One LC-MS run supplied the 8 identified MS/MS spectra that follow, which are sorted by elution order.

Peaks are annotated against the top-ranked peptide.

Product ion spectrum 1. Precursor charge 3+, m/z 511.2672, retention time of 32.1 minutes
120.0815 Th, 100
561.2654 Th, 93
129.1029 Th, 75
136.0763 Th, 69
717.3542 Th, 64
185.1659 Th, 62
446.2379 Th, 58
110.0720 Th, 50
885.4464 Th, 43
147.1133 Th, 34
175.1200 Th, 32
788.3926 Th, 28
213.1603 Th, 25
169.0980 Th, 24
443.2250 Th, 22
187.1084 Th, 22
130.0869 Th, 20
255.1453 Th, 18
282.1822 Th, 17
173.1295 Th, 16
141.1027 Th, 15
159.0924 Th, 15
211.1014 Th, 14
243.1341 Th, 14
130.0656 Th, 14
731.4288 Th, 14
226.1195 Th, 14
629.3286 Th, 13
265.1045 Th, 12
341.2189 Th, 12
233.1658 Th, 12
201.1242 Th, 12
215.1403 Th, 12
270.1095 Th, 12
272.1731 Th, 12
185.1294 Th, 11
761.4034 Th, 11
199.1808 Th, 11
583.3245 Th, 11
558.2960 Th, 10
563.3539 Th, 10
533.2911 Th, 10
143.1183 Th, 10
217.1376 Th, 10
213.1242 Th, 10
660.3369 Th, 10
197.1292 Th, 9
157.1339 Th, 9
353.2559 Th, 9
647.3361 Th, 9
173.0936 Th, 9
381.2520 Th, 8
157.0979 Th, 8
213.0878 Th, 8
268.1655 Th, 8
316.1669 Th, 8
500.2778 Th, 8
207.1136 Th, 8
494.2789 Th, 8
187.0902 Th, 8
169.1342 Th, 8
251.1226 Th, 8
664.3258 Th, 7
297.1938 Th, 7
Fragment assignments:
  175.1200 y1+
  272.1731 y2+
  446.2379 y4+
  561.2654 y5+
  660.3369 y6+
  717.3542 y7+
  788.3926 y8+
  885.4464 y9+
  443.2250 y9++
  213.1603 b2+
  500.2778 b5+
  647.3361 b6+
  255.1453 y2-NH3+
  629.3286 b6-H2O+
  185.1659 a2+
  129.1029 internal-GV-CO
  141.1027 internal-PA-CO
  157.0979 internal-GV
  169.0980 internal-PA
  215.1403 internal-IE-CO
  226.1195 internal-PAG
  243.1341 internal-IE
  316.1669 internal-FPA
  120.0815 imm. F
Matches:
1. VIEASFPAGVDSSPR | high, 99%
Bonds covered: 10 of 14
Source protein: Carbonic anhydrase 9 (CA9, Q16790)
Residues: 385-399
Measured neutral mass: 1530.780 Da
Order not shown by the fragments: V1-I2, E3-S5

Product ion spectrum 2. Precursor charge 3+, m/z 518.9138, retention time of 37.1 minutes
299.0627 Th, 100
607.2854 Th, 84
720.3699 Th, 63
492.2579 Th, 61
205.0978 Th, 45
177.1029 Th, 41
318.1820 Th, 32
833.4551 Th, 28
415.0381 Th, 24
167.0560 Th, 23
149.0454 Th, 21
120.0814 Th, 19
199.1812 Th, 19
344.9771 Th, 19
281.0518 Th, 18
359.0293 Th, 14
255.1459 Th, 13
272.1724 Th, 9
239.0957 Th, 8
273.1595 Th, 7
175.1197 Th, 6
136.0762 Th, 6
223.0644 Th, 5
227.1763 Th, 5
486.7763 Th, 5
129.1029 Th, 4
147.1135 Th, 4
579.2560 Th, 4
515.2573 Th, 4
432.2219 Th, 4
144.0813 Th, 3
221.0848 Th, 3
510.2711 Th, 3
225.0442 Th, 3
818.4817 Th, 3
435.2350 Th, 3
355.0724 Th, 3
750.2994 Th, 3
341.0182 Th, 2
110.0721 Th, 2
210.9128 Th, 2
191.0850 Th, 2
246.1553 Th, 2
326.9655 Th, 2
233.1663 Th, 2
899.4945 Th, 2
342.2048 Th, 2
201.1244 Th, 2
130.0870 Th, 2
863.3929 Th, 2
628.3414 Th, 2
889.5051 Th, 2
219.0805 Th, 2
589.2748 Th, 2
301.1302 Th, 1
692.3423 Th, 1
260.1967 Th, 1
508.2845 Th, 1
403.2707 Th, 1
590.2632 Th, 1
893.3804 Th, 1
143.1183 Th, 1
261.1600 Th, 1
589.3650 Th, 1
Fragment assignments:
  175.1197 y1+
  246.1553 y2+
  432.2219 y4+
  579.2560 y5+
  692.3423 y6+
  301.1302 b2+
  750.2994 b6+
  863.3929 b7+
  515.2573 y5-CH4SO+
  628.3414 y6-CH4SO+
  110.0721 imm. H
  120.0814 imm. F
  136.0762 imm. Y
Matches:
1. YHFNMGLLM(ox)GEAR | fairly high, 90%
Bonds covered: 7 of 12
Source protein: Glutamine--tRNA ligase (QARS1, P47897)
Residues: 142-154
Measured neutral mass: 1553.720 Da
Order not shown by the fragments: Y1-H2, F3-G6, G10-E11
Probable second peptide in the scan: GFLIDGYPR [z=2] - b2+ 205.0978, y2+ 272.1724, b3+ 318.1820, y3+ 435.2350, y4+ 492.2579, y5+ 607.2854, y6+ 720.3699, y7+ 833.4551

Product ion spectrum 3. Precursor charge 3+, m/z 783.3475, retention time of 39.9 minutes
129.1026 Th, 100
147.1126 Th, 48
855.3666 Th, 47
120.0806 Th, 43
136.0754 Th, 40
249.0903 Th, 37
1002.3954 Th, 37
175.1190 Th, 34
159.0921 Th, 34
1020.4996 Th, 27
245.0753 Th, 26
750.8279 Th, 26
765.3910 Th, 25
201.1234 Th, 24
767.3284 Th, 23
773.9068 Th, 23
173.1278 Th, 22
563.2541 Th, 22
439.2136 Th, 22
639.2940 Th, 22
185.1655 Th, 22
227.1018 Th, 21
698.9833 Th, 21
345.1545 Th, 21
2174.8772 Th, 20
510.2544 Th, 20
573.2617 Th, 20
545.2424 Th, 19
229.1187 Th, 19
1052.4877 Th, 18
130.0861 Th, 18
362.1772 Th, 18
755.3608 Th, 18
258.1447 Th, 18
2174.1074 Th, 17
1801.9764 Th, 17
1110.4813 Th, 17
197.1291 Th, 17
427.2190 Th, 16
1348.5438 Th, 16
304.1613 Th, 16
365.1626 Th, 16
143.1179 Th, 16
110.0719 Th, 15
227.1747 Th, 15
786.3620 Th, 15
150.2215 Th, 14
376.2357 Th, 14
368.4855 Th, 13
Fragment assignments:
  147.1126 y1+
  439.2136 y3+
  510.2544 y4+
  639.2940 y5+
  855.3666 y7+
  1002.3954 y8+
  249.0903 b2+
  362.1772 b3+
  563.2541 b5+
  129.1026 y1-H2O+
  130.0861 y1-NH3+
  258.1447 y2-H2O+
  545.2424 b5-H2O+
  427.2190 internal-PSEL
  136.0754 imm. Y
Matches:
1. M(ox)TLSNPSELDELM(ox)SEEAYEK | fairly high, 90%
Bonds covered: 9 of 19
Source protein: Glycine cleavage system H protein, mitochondrial (GCSH, P23434)
Residues: 147-166
Measured neutral mass: 2347.021 Da
Order not shown by the fragments: M1-T2, S4-N5, P6-L12, S14-E15, Y18-E19

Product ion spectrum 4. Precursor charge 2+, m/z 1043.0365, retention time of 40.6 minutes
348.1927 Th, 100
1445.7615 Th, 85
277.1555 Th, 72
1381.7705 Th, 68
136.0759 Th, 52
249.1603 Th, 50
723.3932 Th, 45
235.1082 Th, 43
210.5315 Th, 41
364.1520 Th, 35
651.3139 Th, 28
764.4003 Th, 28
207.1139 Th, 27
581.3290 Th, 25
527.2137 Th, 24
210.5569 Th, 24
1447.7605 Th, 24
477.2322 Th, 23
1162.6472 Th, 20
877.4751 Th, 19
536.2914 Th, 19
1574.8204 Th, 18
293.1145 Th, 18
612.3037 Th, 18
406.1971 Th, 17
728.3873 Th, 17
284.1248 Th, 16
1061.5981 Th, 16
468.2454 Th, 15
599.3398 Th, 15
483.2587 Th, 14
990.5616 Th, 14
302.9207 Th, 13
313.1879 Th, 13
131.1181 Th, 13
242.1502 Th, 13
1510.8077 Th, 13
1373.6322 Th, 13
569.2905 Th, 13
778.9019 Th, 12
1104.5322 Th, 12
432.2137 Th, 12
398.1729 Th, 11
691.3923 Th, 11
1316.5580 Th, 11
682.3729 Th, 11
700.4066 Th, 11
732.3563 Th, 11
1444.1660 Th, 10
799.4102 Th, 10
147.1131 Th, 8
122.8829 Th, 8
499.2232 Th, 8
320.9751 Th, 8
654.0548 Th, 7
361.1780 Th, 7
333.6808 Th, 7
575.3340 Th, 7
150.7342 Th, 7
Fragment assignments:
  147.1131 y1+
  536.2914 y4+
  651.3139 y5+
  764.4003 y6+
  877.4751 y7+
  990.5616 y8+
  1061.5981 y9+
  1162.6472 y10+
  1445.7615 y13+
  723.3932 y13++
  1574.8204 y14+
  277.1555 b2+
  348.1927 b3+
  1381.7705 y13-CH4SO+
  691.3923 y13-CH4SO++
  1510.8077 y14-CH4SO+
  778.9019 y14-H2O++
  249.1603 a2+
  207.1139 internal-YA-CO
  235.1082 internal-YA
  284.1248 internal-PAD
  293.1145 internal-YE
  364.1520 internal-AYE
  398.1729 internal-YAY
  527.2137 internal-YAYE
  569.2905 internal-PADTAL
  136.0759 imm. Y
Matches:
1. LYAYEPADTALLLDNM(ox)KK | high, 99%
Bonds covered: 12 of 17
Source protein: Anterior gradient protein 2 homolog (AGR2, O95994)
Residues: 149-166
Measured neutral mass: 2084.058 Da
Order not shown by the fragments: L1-Y2, P6-D8, N15-K17

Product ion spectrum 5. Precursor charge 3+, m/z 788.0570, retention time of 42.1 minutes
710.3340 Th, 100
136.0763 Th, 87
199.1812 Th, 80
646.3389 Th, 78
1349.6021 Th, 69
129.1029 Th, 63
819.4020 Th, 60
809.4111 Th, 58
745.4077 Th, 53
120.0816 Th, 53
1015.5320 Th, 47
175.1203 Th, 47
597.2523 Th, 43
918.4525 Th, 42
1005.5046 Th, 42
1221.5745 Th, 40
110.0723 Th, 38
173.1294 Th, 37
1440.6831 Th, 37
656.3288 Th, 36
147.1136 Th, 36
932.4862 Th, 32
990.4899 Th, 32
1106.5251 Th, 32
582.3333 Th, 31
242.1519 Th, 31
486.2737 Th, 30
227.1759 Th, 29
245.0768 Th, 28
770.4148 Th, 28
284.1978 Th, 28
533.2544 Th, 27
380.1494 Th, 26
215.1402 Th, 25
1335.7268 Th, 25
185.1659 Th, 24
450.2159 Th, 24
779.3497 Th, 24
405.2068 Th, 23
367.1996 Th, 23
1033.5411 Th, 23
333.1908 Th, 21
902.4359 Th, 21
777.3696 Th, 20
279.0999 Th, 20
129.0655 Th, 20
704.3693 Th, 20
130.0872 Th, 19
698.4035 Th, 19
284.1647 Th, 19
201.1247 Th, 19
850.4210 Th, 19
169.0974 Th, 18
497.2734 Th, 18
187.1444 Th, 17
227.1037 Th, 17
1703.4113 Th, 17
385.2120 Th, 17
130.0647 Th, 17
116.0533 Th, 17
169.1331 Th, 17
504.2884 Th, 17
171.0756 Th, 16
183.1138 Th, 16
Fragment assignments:
  175.1203 y1+
  450.2159 y3+
  597.2523 y4+
  710.3340 y5+
  809.4111 y6+
  405.2068 y6++
  704.3693 b6+
  819.4020 b7+
  932.4862 b8+
  1033.5411 b9+
  656.3288 b11++
  1440.6831 b12+
  777.3696 b13++
  533.2544 y4-CH4SO+
  646.3389 y5-CH4SO+
  745.4077 y6-CH4SO+
  1015.5320 b9-H2O+
  380.1494 internal-TYD
  110.0723 imm. H
  136.0763 imm. Y
Matches:
1. IPIHNEDITYDELVLM(ox)M(ox)QR | high, 99%
Bonds covered: 11 of 18
Source protein: Protein TFG (TFG, Q92734)
Residues: 24-42
Measured neutral mass: 2361.149 Da
Order not shown by the fragments: I1-E6, Y10-D11, M17-Q18

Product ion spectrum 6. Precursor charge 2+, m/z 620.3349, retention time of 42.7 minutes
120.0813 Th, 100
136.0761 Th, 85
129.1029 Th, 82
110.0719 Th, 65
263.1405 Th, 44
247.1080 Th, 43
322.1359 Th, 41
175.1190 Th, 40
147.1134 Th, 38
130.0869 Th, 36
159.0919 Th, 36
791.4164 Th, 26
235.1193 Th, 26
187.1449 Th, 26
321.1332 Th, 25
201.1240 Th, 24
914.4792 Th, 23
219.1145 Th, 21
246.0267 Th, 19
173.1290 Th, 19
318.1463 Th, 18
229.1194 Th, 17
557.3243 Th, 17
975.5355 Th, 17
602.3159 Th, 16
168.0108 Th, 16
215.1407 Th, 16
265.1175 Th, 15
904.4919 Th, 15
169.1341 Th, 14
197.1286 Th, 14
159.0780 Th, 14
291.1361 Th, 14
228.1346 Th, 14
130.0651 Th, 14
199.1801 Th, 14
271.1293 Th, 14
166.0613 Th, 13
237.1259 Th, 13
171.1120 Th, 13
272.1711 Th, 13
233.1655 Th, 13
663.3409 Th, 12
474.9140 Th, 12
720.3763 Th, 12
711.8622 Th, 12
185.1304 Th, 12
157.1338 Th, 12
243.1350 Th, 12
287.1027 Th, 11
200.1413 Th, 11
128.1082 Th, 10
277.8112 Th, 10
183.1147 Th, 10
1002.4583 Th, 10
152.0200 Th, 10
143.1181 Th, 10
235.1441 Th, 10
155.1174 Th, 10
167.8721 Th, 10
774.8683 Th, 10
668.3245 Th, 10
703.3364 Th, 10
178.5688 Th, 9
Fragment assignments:
  175.1190 y1+
  272.1711 y2+
  557.3243 y4+
  720.3763 y5+
  791.4164 y6+
  904.4919 y7+
  975.5355 y8+
  265.1175 b2+
  247.1080 b2-H2O+
  318.1463 b3-H2O+
  237.1259 a2+
  136.0761 imm. Y
  159.0919 imm. W
Matches:
1. YTAIAYWVPR | high, 99%
Bonds covered: 7 of 9
Source protein: HLA class II histocompatibility antigen, DM alpha chain (HLA-DMA, P28067)
Residues: 211-220
Measured neutral mass: 1238.655 Da
Order not shown by the fragments: Y1-T2, W7-V8

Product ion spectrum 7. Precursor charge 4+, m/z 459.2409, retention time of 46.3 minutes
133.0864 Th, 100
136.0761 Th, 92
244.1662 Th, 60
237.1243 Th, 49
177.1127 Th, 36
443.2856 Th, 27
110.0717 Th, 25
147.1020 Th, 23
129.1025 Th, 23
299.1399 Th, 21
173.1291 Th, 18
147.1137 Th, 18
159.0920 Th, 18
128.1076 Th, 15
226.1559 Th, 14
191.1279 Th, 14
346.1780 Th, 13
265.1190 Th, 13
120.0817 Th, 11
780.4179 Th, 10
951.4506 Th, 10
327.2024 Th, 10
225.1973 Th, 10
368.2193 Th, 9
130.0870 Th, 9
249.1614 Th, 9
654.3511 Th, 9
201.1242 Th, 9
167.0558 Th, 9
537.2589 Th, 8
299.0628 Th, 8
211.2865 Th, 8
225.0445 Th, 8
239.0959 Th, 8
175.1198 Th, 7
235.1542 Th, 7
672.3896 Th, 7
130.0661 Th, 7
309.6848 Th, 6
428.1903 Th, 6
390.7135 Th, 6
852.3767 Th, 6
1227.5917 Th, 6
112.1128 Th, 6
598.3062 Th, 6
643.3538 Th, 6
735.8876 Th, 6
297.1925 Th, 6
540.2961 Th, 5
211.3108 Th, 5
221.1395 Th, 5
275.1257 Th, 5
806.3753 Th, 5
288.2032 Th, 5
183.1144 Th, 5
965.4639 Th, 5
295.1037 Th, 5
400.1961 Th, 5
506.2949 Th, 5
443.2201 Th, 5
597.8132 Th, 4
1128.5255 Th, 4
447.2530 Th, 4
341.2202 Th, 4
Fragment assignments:
  147.1137 y1+
  244.1662 y2+
  506.2949 y4+
  643.3538 y5+
  780.4179 y6+
  390.7135 y6++
  447.2530 y7++
  540.2961 y8++
  597.8132 y9++
  654.3511 y10++
  735.8876 y11++
  201.1242 b2+
  129.1025 y1-H2O+
  130.0870 y1-NH3+
  226.1559 y2-H2O+
  183.1144 b2-H2O+
  346.1780 b3-H2O+
  173.1291 a2+
  537.2589 internal-HHYV
  110.0717 imm. H
  136.0761 imm. Y
  159.0920 imm. W
Matches:
1. VTYYLDWIHHYVPK | high, 99%
Bonds covered: 11 of 13
Measured neutral mass: 1832.934 Da
Order not shown by the fragments: V1-T2, Y11-V12

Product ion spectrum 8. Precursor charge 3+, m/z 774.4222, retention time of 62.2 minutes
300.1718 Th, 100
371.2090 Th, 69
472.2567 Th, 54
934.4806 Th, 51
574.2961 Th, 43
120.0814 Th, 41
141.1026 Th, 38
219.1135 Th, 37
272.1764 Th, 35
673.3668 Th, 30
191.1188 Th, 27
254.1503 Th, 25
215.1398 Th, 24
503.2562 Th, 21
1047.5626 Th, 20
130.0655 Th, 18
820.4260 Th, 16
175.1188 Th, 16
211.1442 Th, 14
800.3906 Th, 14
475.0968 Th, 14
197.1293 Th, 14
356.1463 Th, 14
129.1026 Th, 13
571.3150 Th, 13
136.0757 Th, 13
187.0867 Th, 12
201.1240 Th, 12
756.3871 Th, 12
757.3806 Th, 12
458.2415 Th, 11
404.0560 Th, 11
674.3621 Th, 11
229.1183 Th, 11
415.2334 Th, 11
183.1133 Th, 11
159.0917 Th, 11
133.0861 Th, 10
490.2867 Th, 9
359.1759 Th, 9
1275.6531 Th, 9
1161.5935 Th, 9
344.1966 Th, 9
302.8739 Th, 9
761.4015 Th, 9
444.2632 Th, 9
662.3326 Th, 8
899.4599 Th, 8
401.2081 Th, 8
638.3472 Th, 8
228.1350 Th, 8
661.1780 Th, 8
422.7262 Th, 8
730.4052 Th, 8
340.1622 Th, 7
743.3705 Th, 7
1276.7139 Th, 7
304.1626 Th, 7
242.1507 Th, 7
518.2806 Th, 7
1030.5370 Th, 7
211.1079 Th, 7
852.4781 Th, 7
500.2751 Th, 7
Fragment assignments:
  175.1188 y1+
  304.1626 y2+
  503.2562 y4+
  574.2961 y5+
  673.3668 y6+
  820.4260 y7+
  934.4806 y8+
  1047.5626 y9+
  1275.6531 y11+
  638.3472 y11++
  730.4052 y13++
  359.1759 b3+
  662.3326 b6+
  761.4015 b7+
  1161.5935 b11+
  1030.5370 y9-NH3+
  242.1507 internal-VAA
  120.0814 imm. F
Matches:
1. QMVFGVVTAIDLLNFVAAQER | high, 98%
Bonds covered: 14 of 20
Source protein: Cystathionine beta-synthase (CBS, P35520)
Residues: 528-548
Measured neutral mass: 2320.245 Da
Order not shown by the fragments: Q1-V3, F4-V6, A9-I10, A18-Q19

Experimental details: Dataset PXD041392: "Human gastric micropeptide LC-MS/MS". In terms of species, the sample is from Homo sapiens. Proteins were proteolysed with trypsin. The instrument in this experiment was Orbitrap Fusion Lumos.